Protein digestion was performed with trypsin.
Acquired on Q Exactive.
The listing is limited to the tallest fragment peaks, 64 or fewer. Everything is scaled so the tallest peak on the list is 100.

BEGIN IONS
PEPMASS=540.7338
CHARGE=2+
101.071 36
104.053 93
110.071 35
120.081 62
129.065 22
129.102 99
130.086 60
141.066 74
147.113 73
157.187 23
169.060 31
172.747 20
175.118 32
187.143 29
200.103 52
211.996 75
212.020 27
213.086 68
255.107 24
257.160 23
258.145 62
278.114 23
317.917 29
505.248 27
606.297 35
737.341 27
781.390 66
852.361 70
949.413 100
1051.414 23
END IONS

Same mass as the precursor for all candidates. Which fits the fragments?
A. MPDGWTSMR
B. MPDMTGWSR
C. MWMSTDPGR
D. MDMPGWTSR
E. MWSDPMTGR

B, i.e. MPDMTGWSR.

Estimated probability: 0.99
Marked peaks:
| m/z | ion |
|---|---|
| 949.41 | y8 |
| 104.05 | immonium M |
| 852.36 | y7 |
| 606.30 | y5 |
| 175.12 | y1 |
| 505.25 | y4 |
| 737.34 | y6 |